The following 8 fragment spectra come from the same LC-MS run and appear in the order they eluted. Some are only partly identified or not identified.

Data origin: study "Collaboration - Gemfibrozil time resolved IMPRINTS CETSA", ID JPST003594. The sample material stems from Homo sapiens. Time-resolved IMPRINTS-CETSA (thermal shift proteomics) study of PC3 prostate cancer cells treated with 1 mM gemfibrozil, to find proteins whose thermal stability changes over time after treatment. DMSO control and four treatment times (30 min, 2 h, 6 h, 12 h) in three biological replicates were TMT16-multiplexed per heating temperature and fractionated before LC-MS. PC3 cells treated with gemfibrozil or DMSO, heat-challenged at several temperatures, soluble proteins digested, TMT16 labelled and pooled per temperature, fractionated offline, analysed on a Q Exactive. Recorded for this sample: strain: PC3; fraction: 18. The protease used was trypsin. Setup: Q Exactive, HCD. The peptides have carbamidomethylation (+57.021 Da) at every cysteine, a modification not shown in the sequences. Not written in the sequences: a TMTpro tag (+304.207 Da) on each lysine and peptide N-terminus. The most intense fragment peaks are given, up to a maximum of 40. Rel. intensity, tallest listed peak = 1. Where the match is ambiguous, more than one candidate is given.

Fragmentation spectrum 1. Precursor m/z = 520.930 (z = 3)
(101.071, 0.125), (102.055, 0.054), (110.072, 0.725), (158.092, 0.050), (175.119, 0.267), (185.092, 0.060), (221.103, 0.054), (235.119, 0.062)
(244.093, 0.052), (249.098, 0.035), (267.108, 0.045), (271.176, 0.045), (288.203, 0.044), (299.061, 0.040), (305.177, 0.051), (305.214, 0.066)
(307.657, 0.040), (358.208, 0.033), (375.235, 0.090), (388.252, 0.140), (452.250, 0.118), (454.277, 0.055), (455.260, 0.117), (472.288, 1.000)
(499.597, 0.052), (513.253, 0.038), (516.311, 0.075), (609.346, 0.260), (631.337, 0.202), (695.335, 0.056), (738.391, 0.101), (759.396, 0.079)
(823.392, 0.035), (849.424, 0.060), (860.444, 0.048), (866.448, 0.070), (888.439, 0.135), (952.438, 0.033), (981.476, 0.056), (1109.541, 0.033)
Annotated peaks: 472.288 = y4 | 110.072 = immonium H | 175.119 = y1 | 609.346 = y5 | 631.337 = b3-CH4SO | 888.439 = b5-CH4SO | 101.071 = immonium Q | 452.250 = b1 | 455.260 = y4-NH3 | 738.391 = y6 | 375.235 = y3 | 759.396 = b4-CH4SO | 516.311 = b2-CH4SO | 866.448 = y7 | 305.214 = whole tag | 235.119 = internal-HP | 849.424 = y7-NH3 | 185.092 = internal-PS | 695.335 = b3 | 981.476 = y8 | 454.277 = y4-H2O | 102.055 = immonium E | 499.597 = parent-CH4SO+++ | 244.093 = internal-QD | 305.177 = y5++ | 158.092 = y1-NH3 | 271.176 = y2-NH3 | 267.108 = internal-EH | 288.203 = y2 | 249.098 = internal-EH-H2O | 823.392 = b4 | 358.208 = y3-NH3 | 952.438 = b5 | 1109.541 = y9
Proposed peptide: M(ox)QDQEHPSIR
Assignment confidence: near certain
Close rivals: nothing close
Elemental formula: C58[13C]7H106N18[15N]2O22S
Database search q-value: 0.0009
From protein: Importin-5 (IPO5, O00410)
Position in protein: 181-190

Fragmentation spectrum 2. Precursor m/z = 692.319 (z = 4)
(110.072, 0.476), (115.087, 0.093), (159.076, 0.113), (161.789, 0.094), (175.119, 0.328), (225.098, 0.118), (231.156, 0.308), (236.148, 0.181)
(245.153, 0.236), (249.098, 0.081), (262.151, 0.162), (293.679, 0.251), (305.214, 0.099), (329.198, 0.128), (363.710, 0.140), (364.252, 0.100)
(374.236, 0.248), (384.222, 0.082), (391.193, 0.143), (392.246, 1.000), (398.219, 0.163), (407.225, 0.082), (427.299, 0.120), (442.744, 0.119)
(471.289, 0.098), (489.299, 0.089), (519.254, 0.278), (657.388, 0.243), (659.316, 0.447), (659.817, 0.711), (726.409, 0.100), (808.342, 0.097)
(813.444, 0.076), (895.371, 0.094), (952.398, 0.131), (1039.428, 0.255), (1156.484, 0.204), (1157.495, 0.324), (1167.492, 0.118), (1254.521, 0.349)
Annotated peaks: 392.246 = b1 | 110.072 = immonium H | 1254.521 = y12 | 175.119 = y1 | 519.254 = y4 | 1039.428 = y10 | 657.388 = b4 | 952.398 = y9 | 1167.492 = y11 | 225.098 = internal-HS | 159.076 = internal-AS | 726.409 = b5-H2O | 364.252 = a1 | 305.214 = whole tag | 471.289 = b2-H2O | 808.342 = y7 | 895.371 = y8 | 489.299 = b2 | 813.444 = b6-H2O
Proposed peptide: SPPASSAASADQHSQSGSSSDNTER selected as M+1
Assignment confidence: very likely
Close rivals: nothing close
Elemental formula: C102[13C]7H174N34[15N]2O48
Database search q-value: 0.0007
From protein: YY1-associated factor 2 (YAF2, Q8IY57)
Position in protein: 136-160

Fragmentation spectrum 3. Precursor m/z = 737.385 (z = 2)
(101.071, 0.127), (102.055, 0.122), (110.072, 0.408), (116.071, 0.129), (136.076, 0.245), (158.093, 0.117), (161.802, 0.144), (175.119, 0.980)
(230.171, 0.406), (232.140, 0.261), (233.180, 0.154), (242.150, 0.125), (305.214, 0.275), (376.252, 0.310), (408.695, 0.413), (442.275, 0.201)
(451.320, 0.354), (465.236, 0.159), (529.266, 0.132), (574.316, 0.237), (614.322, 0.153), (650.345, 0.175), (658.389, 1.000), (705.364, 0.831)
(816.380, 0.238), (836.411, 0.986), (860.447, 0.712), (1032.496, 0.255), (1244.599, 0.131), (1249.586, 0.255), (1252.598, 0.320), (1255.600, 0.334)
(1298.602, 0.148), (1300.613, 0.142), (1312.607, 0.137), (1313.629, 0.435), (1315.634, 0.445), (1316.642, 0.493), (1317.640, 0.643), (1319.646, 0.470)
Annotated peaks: 658.389 = y5 | 175.119 = y1 | 860.447 = y7 | 408.695 = b5++ | 110.072 = immonium H | 305.214 = whole tag | 1032.496 = y9 | 816.380 = b5 | 442.275 = b1 | 465.236 = b6++ | 614.322 = b3 | 529.266 = b7++ | 101.071 = immonium Q | 102.055 = immonium E | 158.093 = y1-NH3
Proposed peptide: HGDSDLQLER
Assignment confidence: near certain
Close rivals: nothing close
Elemental formula: C55[13C]7H101N17[15N]2O22
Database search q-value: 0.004

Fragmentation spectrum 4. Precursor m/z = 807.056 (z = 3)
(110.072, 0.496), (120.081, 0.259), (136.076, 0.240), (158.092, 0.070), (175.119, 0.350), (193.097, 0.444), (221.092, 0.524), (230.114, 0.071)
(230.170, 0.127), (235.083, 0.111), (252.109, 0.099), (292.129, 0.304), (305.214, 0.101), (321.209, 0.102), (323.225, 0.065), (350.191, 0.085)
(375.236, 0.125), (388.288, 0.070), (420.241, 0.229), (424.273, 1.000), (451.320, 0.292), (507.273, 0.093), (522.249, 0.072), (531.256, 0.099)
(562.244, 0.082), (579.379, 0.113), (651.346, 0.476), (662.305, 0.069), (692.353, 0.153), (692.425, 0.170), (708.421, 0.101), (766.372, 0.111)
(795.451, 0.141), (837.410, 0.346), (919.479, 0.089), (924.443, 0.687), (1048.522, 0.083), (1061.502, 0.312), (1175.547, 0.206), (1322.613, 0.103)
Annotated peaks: 451.320 = y1 | 420.241 = b1 | 692.353 = b4 | 795.451 = y4 | 579.379 = y2 | 305.214 = whole tag | 708.421 = y3 | 507.273 = b2 | 919.479 = b6 | 1048.522 = b7
Proposed peptide: N(deam)SGQNLEEDM(ox)GQSEQK
Assignment confidence: very likely
Close rivals: nothing close
Elemental formula: C85[13C]14H161N23[15N]4O40S
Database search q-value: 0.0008
From protein: GrpE protein homolog 1, mitochondrial (GRPEL1, Q9HAV7)
Position in protein: 35-50

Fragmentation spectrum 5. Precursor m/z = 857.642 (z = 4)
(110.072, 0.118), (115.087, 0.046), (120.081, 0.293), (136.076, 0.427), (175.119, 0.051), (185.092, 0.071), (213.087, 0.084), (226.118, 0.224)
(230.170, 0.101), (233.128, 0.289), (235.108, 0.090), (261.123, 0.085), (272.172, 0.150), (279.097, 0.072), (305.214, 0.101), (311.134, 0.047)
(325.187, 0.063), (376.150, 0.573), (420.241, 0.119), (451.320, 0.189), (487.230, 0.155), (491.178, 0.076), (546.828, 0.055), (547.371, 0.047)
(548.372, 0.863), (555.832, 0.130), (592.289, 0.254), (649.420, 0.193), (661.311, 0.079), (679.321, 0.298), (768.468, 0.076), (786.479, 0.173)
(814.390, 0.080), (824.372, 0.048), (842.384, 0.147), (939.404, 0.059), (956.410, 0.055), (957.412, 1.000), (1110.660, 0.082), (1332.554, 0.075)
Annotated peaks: 957.412 = b6 | 548.372 = y2 | 376.150 = internal-YDP | 136.076 = immonium Y | 679.321 = b4 | 120.081 = immonium F | 233.128 = internal-PY-CO | 592.289 = b3 | 226.118 = internal-PQ | 649.420 = y3 | 451.320 = y1 | 786.479 = y4 | 842.384 = b5 | 555.832 = y7++ | 420.241 = b1 | 110.072 = immonium H | 305.214 = whole tag | 235.108 = internal-FS | 261.123 = internal-PY | 213.087 = internal-DP | 1110.660 = y7 | 814.390 = a5 | 661.311 = b4-H2O | 768.468 = y4-H2O | 491.178 = internal-DPYD | 1332.554 = b9 | 279.097 = internal-YD | 185.092 = internal-DP-CO | 325.187 = internal-PQV | 939.404 = b6-H2O | 546.828 = y7-H2O++ | 824.372 = b5-H2O
Proposed peptide: DGDSYDPYDFSDTEEEM(ox)PQVHTPK selected as M+1
Assignment confidence: very likely
Close rivals: nothing close
Elemental formula: C136[13C]14H218N30[15N]4O55S
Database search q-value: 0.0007
From protein: DNA replication licensing factor MCM3 (MCM3, P25205)
Position in protein: 701-724

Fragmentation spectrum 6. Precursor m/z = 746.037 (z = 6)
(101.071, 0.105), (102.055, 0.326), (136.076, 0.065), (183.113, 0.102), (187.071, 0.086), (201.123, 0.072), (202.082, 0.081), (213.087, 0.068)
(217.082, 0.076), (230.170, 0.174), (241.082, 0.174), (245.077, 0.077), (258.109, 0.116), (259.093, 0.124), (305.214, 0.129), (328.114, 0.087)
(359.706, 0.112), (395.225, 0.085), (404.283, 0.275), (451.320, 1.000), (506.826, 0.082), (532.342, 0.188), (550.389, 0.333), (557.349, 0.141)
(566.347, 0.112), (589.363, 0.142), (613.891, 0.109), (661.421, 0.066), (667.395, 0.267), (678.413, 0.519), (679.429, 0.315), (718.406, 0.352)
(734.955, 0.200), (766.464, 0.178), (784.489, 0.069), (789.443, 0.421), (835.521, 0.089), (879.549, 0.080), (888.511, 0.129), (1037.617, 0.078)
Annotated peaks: 451.320 = y1 | 789.443 = b5 | 718.406 = b4 | 550.389 = y2 | 102.055 = immonium E | 679.429 = y3 | 404.283 = b1 | 532.342 = b2 | 241.082 = internal-EE-H2O | 589.363 = b3 | 888.511 = b6 | 305.214 = whole tag | 259.093 = internal-EE | 258.109 = internal-QE | 101.071 = immonium Q | 183.113 = internal-TV-H2O | 835.521 = y5 | 187.071 = internal-GE | 202.082 = internal-SN | 245.077 = internal-DE | 217.082 = internal-ES | 201.123 = internal-TV | 661.421 = y3-H2O
Proposed peptide: VQGEAVSNIQENTQTPTVQEESEEEEVDETGVEVK selected as M+2
Assignment confidence: likely
Close rivals: nothing close

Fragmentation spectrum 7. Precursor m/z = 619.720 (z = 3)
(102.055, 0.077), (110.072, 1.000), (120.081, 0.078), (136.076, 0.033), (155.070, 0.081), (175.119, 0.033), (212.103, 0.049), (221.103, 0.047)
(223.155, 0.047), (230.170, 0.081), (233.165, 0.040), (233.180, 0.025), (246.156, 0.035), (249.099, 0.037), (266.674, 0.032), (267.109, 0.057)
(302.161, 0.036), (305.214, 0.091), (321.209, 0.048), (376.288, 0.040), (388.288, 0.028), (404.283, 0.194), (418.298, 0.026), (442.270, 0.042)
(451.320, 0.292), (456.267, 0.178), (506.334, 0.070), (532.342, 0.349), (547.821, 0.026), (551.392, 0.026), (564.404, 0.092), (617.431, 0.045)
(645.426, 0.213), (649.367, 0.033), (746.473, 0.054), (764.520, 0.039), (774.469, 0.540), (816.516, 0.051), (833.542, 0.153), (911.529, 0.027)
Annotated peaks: 110.072 = immonium H | 774.469 = b4 | 532.342 = b2 | 451.320 = y1 | 645.426 = b3 | 404.283 = b1 | 456.267 = b5++ | 833.542 = y5 | 564.404 = y2 | 305.214 = whole tag | 102.055 = immonium E | 267.109 = internal-EH | 746.473 = a4 | 816.516 = y5-NH3 | 617.431 = a3 | 376.288 = a1 | 764.520 = y4 | 249.099 = internal-EH-H2O | 911.529 = b5
Proposed peptide: VQIEHIS(-h2o)SLIK
Assignment confidence: very likely
Close rivals: nothing close
Elemental formula: C73[13C]14H147N17[15N]4O22
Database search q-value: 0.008
From protein: 26S proteasome non-ATPase regulatory subunit 11 (PSMD11, O00231)
Position in protein: 345-355

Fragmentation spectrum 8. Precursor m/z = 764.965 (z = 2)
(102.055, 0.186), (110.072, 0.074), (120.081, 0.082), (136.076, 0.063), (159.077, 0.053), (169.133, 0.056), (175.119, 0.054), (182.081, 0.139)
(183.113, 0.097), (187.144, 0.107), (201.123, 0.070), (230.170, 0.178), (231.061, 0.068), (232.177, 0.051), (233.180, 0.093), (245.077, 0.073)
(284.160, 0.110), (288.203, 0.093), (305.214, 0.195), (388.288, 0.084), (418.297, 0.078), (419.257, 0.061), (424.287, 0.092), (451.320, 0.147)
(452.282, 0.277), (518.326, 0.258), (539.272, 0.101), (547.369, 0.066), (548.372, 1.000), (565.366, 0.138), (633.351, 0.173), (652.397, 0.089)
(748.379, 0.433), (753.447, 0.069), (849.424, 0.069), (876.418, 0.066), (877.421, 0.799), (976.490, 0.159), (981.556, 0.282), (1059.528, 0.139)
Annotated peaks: 548.372 = y2 | 981.556 = b6 | 452.282 = b1 | 305.214 = whole tag | 451.320 = y1 | 565.366 = b2 | 424.287 = a1 | 652.397 = b3 | 120.081 = immonium F | 753.447 = b4
Proposed peptide: FLSTLDPK
Assignment confidence: very likely
Close rivals: IFSEVTPK (long shot)
Different peptides fit this precursor.
Elemental formula: C59[13C]14H119N11[15N]4O19
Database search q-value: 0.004
From protein: Acyl-coenzyme A thioesterase 9, mitochondrial (ACOT9, Q9Y305)
Position in protein: 265-272